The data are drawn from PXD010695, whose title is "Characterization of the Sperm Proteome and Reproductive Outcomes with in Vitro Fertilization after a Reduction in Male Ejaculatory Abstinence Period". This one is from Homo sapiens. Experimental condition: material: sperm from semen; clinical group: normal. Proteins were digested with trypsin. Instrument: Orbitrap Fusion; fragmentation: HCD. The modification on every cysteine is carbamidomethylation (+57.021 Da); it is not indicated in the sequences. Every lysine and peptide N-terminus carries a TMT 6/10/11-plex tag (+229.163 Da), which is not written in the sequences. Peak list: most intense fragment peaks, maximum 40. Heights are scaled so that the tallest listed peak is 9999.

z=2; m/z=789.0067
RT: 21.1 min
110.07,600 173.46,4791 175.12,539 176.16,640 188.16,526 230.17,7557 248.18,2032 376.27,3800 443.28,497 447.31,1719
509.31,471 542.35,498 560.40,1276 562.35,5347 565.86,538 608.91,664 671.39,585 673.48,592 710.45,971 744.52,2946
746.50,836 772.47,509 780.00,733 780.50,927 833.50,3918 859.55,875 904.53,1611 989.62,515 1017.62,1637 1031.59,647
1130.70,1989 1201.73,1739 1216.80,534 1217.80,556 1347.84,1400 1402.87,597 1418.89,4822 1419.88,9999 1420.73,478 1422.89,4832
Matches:
1) MKDAIIAK | 99%
Formula: C63[13C]12H132N13[15N]3O17S
Monoisotopic mass: 1575.9991 Da
Error: -0.1 ppm
From protein: Programmed cell death 6-interacting protein (PDCD6IP, Q8WUM4)
Taxon: Homo sapiens
Neutral mass: 1575.999 Da
Order taken from the database: none
Annotation: 230.17 (whole tag), 376.27 (y1), 447.31 (y2), 509.31 (b5++), 560.40 (y3), 565.86 (b6++), 608.91 (y7++), 673.48 (y4), 744.52 (y5), 780.00 (precursor-H2O++), 780.50 (precursor-H2O++ 13C), 833.50 (b3), 859.55 (y6), 904.53 (b4), 989.62 (a5), 1017.62 (b5), 1130.70 (b6), 1201.73 (b7), 1216.80 (y7), 1217.80 (y7 13C)